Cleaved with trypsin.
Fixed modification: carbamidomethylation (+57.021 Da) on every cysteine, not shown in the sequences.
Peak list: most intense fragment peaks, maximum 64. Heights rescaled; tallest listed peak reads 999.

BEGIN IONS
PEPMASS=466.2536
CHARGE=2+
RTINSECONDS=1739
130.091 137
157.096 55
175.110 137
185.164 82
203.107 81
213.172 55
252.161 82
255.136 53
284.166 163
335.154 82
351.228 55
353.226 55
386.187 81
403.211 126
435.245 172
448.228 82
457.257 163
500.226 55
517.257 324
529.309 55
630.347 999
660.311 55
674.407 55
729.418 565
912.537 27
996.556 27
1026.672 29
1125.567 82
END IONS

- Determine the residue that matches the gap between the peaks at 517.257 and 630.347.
  Gap: 113.090 | Match: leucine or isoleucine (L/I) | Residue mass: 113.084

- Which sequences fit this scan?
  TTVINMPR (near certain, 99%)

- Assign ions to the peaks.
  m/z 630.347: y(5)
m/z 729.418: y(6)
m/z 517.257: y(4)
m/z 284.166: b(3)-H2O
m/z 457.257: prec-H2O(2+)
m/z 175.110: a(2)
m/z 403.211: y(3)
m/z 203.107: b(2)
m/z 386.187: y(3)-NH3
m/z 500.226: y(4)-NH3
m/z 529.309: b(5)

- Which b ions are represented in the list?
  b2 and b5.

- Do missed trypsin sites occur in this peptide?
  Zero missed sites.

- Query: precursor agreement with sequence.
  The theoretical m/z is 466.2551, which gives an error of -3.3 ppm.